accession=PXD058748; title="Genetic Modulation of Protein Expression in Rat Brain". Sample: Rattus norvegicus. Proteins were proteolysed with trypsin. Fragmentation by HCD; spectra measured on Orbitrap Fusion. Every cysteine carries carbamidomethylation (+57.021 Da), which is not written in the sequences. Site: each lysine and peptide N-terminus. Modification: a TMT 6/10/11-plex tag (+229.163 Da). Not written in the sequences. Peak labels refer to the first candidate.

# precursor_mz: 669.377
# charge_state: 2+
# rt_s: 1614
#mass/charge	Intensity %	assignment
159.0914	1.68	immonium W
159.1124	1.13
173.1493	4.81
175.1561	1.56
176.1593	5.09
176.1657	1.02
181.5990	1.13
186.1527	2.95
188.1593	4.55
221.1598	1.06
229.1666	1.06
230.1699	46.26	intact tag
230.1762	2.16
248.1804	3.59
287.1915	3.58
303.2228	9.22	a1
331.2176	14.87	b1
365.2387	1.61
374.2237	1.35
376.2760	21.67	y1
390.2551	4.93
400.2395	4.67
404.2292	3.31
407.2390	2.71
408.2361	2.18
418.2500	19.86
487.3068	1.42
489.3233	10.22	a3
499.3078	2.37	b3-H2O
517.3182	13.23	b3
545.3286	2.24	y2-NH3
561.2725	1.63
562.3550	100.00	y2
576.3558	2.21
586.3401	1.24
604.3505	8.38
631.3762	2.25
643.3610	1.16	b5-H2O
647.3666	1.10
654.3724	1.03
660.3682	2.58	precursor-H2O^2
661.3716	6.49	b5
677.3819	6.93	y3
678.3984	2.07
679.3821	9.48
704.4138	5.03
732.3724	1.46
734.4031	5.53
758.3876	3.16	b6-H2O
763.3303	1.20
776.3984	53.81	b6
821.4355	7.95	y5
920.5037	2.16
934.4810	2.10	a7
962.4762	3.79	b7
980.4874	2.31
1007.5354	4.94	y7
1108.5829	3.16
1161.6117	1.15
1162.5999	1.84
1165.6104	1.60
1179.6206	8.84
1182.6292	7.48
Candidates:
1) TVSGSDWK | 60%
2) TSVGDSWK | 10%
Observed mass: 1336.739 Da